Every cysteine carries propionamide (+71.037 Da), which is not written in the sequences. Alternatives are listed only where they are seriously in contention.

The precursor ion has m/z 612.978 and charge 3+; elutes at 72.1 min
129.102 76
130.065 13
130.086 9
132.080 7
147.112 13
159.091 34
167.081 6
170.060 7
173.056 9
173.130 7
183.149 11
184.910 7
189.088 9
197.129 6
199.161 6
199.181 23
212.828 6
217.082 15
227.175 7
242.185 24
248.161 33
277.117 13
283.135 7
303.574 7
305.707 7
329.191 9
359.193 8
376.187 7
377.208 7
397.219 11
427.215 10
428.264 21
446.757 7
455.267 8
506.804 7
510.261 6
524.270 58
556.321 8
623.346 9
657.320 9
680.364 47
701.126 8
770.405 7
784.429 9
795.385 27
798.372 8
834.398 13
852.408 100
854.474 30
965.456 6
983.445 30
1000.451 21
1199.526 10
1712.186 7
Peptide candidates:
1) LKWPLSEMGDGVFETK (high)
Share of listed intensity explained: 74%; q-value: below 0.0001; Protein match: Glyoxalase domain-containing protein 4 (GLOD4, A0AAF6DM94); Position in protein: 103-118; Observed mass: 1835.912 Da; Stretches of unproven order: L1-K2, P4-L5, S6-E7
Assigned peaks:
- 147.112: y1
- 248.161: y2
- 377.208: y3
- 524.270: y4
- 623.346: y5
- 680.364: y6
- 795.385: y7
- 852.408: y8
- 983.445: y9
- 1199.526: y11
- 798.372: y14++
- 242.185: b2
- 428.264: b3
- 854.474: b7
- 657.320: b12++
- 129.102: y1-H2O
- 130.086: y1-NH3
- 359.193: y3-H2O
- 834.398: y8-H2O
- 173.056: int. GD
- 189.088: int. SE-CO
- 217.082: int. SE
- 277.117: int. FE
- 376.187: int. VFE
- 397.219: int. WPL
- 427.215: int. PLSE
- 159.091: imm(W)

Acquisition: The sample was taken from Bos taurus. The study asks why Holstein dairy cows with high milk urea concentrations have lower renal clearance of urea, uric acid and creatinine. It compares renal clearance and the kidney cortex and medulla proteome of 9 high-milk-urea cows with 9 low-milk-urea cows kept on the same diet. Conditions of this sample: strain: German Holstein; material: kidney cortex and medulla; medium: total mixed ration, 15% crude protein. Digestion protease: trypsin. Instrument | Q Exactive HF.